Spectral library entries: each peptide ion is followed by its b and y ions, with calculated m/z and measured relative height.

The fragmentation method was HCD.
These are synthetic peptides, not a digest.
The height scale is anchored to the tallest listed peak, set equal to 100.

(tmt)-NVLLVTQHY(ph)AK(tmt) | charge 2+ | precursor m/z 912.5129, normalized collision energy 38
344.2131 Th / 61 b1
376.2757 Th / 64 y1
443.2816 Th / 74 b2
447.3128 Th / 32 y2
528.7575 Th / 3 y6^2
556.3656 Th / 100 b3
669.4497 Th / 80 b4
689.3601 Th / 7 b9^2
690.3425 Th / 26 y3
768.5181 Th / 46 b5
827.4014 Th / 33 y4
869.5658 Th / 16 b6
997.6243 Th / 13 b7
1056.5077 Th / 34 y6
1134.6832 Th / 8 b8
1155.5760 Th / 15 y7
1268.6602 Th / 11 y8
1381.7443 Th / 6 y9

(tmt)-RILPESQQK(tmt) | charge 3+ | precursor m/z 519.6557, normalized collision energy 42
193.6393 Th / 24 b1^2
250.1813 Th / 10 b2^2
306.7234 Th / 10 b3^2
355.2498 Th / 16 b4^2
376.2757 Th / 100 y1
386.2713 Th / 26 b1
419.7710 Th / 37 b5^2
463.2870 Th / 14 b6^2
499.3554 Th / 6 b2
504.3343 Th / 59 y2
527.3163 Th / 8 b7^2
612.4395 Th / 17 b3
632.3929 Th / 12 y3
719.4249 Th / 17 y4
838.5348 Th / 13 b5
945.5203 Th / 11 y6

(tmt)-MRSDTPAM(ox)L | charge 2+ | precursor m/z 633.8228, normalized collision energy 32
132.1019 Th / 4 y1
279.1373 Th / 31 y2
350.1744 Th / 3 y3
360.1890 Th / 76 b4^2
410.7129 Th / 25 b5^2
447.2272 Th / 26 y4
459.2393 Th / 10 b6^2
494.7578 Th / 69 b7^2
517.3118 Th / 4 b2
548.2748 Th / 28 y5
568.2755 Th / 100 b8^2
719.3708 Th / 65 b4
820.4185 Th / 18 b5
906.4349 Th / 2 y8
988.5084 Th / 30 b7

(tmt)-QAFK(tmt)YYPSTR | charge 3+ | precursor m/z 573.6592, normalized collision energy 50
120.0811 Th / 39 immonium F
175.1190 Th / 100 y1
276.1666 Th / 17 y2
358.2288 Th / 88 b1
363.1987 Th / 9 y3
429.2659 Th / 78 b2
460.2514 Th / 44 y4
467.2997 Th / 64 b4^2
548.8314 Th / 15 b5^2
576.3343 Th / 43 b3
623.3148 Th / 16 y5
630.3631 Th / 2 b6^2
786.3781 Th / 15 y6
933.5922 Th / 2 b4
1143.6360 Th / 1 y7

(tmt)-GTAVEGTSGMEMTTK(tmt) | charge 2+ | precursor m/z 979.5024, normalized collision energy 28
287.1917 Th / 18 b1
376.2757 Th / 58 y1
388.2393 Th / 32 b2
459.2765 Th / 49 b3
477.3234 Th / 33 y2
558.3448 Th / 78 b4
578.3711 Th / 28 y3
687.3875 Th / 100 b5
709.4116 Th / 35 y4
744.4089 Th / 16 b6
838.4542 Th / 17 y5
845.4566 Th / 25 b7
932.4886 Th / 19 b8
969.4946 Th / 13 y6
989.5101 Th / 12 b9
1026.5161 Th / 38 y7
1113.5481 Th / 26 y8
1120.5505 Th / 13 b10
1214.5958 Th / 16 y9
1249.5931 Th / 25 b11
1271.6173 Th / 59 y10
1380.6337 Th / 16 b12
1400.6599 Th / 40 y11
1481.6814 Th / 11 b13
1499.7283 Th / 16 y12
1570.7654 Th / 7 y13

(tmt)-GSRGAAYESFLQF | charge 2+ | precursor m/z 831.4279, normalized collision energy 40
166.0863 Th / 30 y1
287.1917 Th / 4 b1
294.1448 Th / 8 y2
365.2139 Th / 8 b6^2
374.2237 Th / 5 b2
446.7455 Th / 12 b7^2
511.2668 Th / 78 b8^2
530.3248 Th / 10 b3
554.2973 Th / 5 y4
554.7828 Th / 100 b9^2
587.3463 Th / 2 b4
628.3171 Th / 38 b10^2
658.3834 Th / 3 b5
684.8591 Th / 11 b11^2
729.4205 Th / 6 b6
748.8884 Th / 3 b12^2
892.4838 Th / 7 b7
1021.5264 Th / 21 b8
1108.5585 Th / 22 b9
1255.6268 Th / 9 b10
1368.7109 Th / 2 b11

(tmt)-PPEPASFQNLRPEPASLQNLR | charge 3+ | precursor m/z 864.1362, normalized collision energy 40
175.1190 Th / 60 y1
288.2030 Th / 13 y2
327.2230 Th / 6 b1
402.2459 Th / 7 y3
449.7589 Th / 2 y8^2
530.3045 Th / 8 y4
553.3184 Th / 53 b3
640.8571 Th / 2 y11^2
643.3886 Th / 6 y5
650.3711 Th / 2 b4
697.3992 Th / 5 y12^2
721.4082 Th / 19 b5
730.4206 Th / 9 y6
733.9013 Th / 9 b11^2
754.4206 Th / 3 y13^2
801.4577 Th / 6 y7
808.4402 Th / 26 b6
818.4499 Th / 4 y14^2
846.9490 Th / 12 b13^2
891.9841 Th / 4 y15^2
898.5105 Th / 81 y8
930.9939 Th / 5 b15^2
935.5001 Th / 5 y16^2
955.5087 Th / 14 b7
971.0187 Th / 3 y17^2
974.5099 Th / 16 b16^2
1019.5450 Th / 53 y18^2
1027.5531 Th / 6 y9
1031.0520 Th / 5 b17^2
1083.5673 Th / 9 b8
1084.0664 Th / 4 y19^2
1095.0813 Th / 4 b18^2
1124.6058 Th / 100 y10
1132.5928 Th / 28 y20^2
1152.1027 Th / 7 b19^2
1197.6101 Th / 10 b9
1208.6448 Th / 20 b20^2
1310.6942 Th / 4 b10

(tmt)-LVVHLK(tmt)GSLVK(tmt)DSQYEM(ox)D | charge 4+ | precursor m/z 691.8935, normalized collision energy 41
134.0448 Th / 12 y1
281.0802 Th / 68 y2
339.7286 Th / 39 b4^2
343.2543 Th / 75 b1
383.6022 Th / 13 b6^3
396.2707 Th / 8 b5^2
402.6093 Th / 9 b7^3
410.1228 Th / 5 y3
431.6200 Th / 17 b8^3
442.3227 Th / 90 b2
469.3147 Th / 5 b9^3
502.3375 Th / 5 b10^3
541.3911 Th / 100 b3
574.8996 Th / 22 b6^2
603.4103 Th / 8 b7^2
621.4235 Th / 24 b11^3
646.9264 Th / 15 b8^2
659.7657 Th / 83 b12^3
678.4500 Th / 38 b4
688.7764 Th / 37 b13^3
703.4684 Th / 14 b9^2
731.4626 Th / 61 b14^3
753.0026 Th / 8 b10^2
785.8171 Th / 11 b15^3
791.5341 Th / 13 b5
828.8313 Th / 8 b16^3

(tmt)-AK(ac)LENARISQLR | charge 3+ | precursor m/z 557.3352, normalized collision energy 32
175.1190 Th / 63 y1
236.1601 Th / 13 b2^2
288.2030 Th / 9 y2
301.2073 Th / 8 b1
357.2234 Th / 6 b4^2
386.7430 Th / 11 y6^2
422.2616 Th / 10 y7^2
449.7634 Th / 11 b6^2
471.3128 Th / 44 b2
479.2831 Th / 98 y8^2
503.2936 Th / 44 y4
527.8140 Th / 34 b7^2
584.3969 Th / 42 b3
600.3464 Th / 10 y10^2
616.3777 Th / 50 y5
627.8720 Th / 22 b9^2
685.3992 Th / 16 y11^2
691.9013 Th / 100 b10^2
713.4395 Th / 51 b4
748.4434 Th / 78 b11^2
827.4824 Th / 20 b5

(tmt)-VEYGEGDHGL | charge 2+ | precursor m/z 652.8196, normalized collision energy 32
132.1019 Th / 1 y1
189.1234 Th / 4 y2
326.1823 Th / 55 y3
329.2386 Th / 16 b1
441.2092 Th / 5 y4
458.2812 Th / 21 b2
498.2307 Th / 14 y5
558.7616 Th / 100 b8^2
587.2723 Th / 74 b9^2
621.3445 Th / 12 b3
627.2733 Th / 2 y6
678.3660 Th / 11 b4
684.2947 Th / 4 y7
807.4086 Th / 16 b5
847.3581 Th / 4 y8
864.4301 Th / 8 b6
976.4007 Th / 3 y9
979.4570 Th / 82 b7